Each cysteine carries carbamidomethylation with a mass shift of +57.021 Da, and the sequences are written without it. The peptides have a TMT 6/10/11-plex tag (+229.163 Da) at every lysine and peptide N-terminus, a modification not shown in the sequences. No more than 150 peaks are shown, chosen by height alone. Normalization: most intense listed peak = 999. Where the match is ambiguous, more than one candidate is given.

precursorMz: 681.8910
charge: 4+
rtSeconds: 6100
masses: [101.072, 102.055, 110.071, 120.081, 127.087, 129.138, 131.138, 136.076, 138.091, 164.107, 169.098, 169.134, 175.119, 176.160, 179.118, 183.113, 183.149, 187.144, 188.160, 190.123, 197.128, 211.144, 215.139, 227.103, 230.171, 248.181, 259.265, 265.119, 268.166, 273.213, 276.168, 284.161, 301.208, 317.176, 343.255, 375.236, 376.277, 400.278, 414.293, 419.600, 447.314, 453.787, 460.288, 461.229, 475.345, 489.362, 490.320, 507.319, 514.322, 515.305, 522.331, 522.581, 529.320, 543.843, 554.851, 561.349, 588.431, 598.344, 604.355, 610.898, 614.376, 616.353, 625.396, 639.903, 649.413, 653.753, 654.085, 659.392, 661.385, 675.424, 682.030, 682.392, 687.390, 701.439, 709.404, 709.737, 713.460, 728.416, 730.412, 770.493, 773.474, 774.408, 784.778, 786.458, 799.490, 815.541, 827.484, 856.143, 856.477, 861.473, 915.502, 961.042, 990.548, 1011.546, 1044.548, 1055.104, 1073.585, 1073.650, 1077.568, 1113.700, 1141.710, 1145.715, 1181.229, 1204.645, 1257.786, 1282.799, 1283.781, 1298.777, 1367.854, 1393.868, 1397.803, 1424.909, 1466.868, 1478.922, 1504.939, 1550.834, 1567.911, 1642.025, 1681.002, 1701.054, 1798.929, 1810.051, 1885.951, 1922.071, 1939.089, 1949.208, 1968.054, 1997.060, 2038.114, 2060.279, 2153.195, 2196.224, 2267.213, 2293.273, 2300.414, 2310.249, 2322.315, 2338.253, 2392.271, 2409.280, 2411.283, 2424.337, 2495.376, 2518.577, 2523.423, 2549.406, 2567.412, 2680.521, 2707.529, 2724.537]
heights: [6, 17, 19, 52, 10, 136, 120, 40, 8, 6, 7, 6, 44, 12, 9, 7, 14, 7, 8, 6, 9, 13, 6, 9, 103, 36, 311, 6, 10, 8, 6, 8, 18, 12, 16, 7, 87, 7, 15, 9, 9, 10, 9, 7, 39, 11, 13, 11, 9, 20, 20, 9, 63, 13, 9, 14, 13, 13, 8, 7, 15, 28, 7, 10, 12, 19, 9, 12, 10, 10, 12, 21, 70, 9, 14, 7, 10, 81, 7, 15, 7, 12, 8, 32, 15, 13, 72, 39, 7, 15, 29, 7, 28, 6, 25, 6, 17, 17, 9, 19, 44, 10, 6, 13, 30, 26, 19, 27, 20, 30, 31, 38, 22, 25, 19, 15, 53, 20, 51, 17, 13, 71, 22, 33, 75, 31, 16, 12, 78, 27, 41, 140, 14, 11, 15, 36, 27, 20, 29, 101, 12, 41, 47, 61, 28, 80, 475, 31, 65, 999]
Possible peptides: unknown
Measured neutral mass: 2723.535 Da

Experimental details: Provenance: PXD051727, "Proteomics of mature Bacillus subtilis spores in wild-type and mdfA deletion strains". Biological source: Bacillus subtilis PY79. Sample details: strain: PY79; material: mature spores; extract: high pH reversed-phase peptide fraction; fraction: 6. Enzyme used for proteolysis: trypsin. Data acquired on Orbitrap Fusion.